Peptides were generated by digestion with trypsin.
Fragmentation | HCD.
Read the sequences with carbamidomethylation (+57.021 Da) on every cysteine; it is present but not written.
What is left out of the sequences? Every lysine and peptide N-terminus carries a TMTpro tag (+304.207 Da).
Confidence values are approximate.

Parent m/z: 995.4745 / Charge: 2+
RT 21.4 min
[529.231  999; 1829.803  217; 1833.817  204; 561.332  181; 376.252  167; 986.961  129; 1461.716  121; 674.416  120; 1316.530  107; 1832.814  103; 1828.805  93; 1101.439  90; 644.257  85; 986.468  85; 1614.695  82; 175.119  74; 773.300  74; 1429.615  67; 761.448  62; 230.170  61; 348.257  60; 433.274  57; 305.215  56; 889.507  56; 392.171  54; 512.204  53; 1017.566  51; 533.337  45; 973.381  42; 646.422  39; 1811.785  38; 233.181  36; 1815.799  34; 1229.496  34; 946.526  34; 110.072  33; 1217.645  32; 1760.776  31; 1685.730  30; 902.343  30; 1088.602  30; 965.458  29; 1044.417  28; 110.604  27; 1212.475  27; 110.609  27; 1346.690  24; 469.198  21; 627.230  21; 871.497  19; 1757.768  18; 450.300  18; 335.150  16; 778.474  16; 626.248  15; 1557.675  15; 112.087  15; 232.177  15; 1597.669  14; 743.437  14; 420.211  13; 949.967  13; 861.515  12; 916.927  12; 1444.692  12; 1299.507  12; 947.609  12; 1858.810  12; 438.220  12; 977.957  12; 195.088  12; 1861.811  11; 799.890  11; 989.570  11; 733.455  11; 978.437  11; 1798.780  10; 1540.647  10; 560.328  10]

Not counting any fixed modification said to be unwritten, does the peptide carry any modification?
None.

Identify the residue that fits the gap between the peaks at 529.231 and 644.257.
Between the peaks lies a gap of 115.026, matching aspartate (D), for which the residue mass is 115.027.

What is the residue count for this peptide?
The peptide has 16 residues.

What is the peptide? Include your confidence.
AGQLSQGAAEEDHGCR
How sure: confident

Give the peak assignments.
H immonium at 110.072, R-NH3 immonium at 112.087, y1 at 175.119, internal-HG at 195.088, tag ion at 305.215, y2 at 335.150, a1 at 348.257, b1 at 376.252, y3 at 392.171, b2 at 433.274, y4-NH3 at 512.204, y4 at 529.231, a3 at 533.337, b3 at 561.332, y5-H2O at 626.248, y5-NH3 at 627.230, y5 at 644.257, a4 at 646.422, b4 at 674.416, a5 at 733.455, b5-H2O at 743.437, b5 at 761.448, y6 at 773.300, b13²⁺ at 799.890, a6 at 861.515, b6-H2O at 871.497, b6 at 889.507, y7 at 902.343, b7 at 946.526, y8 at 973.381, prec-H2O²⁺ at 986.468, prec-NH3²⁺ at 986.961, a8 at 989.570, b8 at 1017.566, y9 at 1044.417, b9 at 1088.602, y10 at 1101.439, y11-NH3 at 1212.475, b10 at 1217.645, y11 at 1229.496, y12-NH3 at 1299.507, y12 at 1316.530, b11 at 1346.690, y13 at 1429.615, b12-NH3 at 1444.692, b12 at 1461.716, y14-NH3 at 1540.647, y14 at 1557.675, y15-NH3 at 1597.669, y15 at 1614.695

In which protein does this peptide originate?
C-type mannose receptor 2 (MRC2, Q9UBG0, Homo sapiens), residues 507 to 522.

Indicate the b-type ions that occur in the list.
b1, b2, b3, b4, b5, b6, b7, b8, b9, b10, b11, b12 and b13.

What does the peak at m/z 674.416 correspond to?
At m/z 674.416 the ion is b4, which denotes the first 4 residues (AGQL), charge 1+.

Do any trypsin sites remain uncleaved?
Missed cleavages: none.